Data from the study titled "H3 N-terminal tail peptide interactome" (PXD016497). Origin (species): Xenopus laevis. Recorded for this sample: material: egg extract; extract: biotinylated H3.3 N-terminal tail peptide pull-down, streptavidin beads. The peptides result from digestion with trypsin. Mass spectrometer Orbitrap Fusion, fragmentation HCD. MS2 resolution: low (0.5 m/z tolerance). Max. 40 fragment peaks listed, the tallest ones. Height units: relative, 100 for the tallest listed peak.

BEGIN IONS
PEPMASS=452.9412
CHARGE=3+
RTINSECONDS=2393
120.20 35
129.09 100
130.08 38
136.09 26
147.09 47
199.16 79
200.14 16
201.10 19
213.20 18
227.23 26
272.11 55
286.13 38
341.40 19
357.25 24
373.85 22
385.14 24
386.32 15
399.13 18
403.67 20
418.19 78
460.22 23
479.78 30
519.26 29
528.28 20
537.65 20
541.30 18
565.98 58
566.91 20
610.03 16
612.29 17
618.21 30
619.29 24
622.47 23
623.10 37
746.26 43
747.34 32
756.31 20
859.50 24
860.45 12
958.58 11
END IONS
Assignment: ILGDVIKVTPSSK (high, 99%)
Modifications: none
Precursor error: -0.5 ppm
Intensity explained: 51%
Measured neutral mass: 1355.802 Da
Order taken from the database: P10-S12
What each peak is: {"y1": 147.09, "y4": 418.19, "y5": 519.26, "y6": 618.21, "y7^2": 373.85, "y8": 859.50, "y9": 958.58, "y9^2": 479.78, "y10^2": 537.65, "y11^2": 565.98, "y12^2": 622.47, "b2": 227.23, "b4": 399.13, "y1-H2O": 129.09, "y10-H2O^2": 528.28, "a2": 199.16, "y8 13C": 860.45}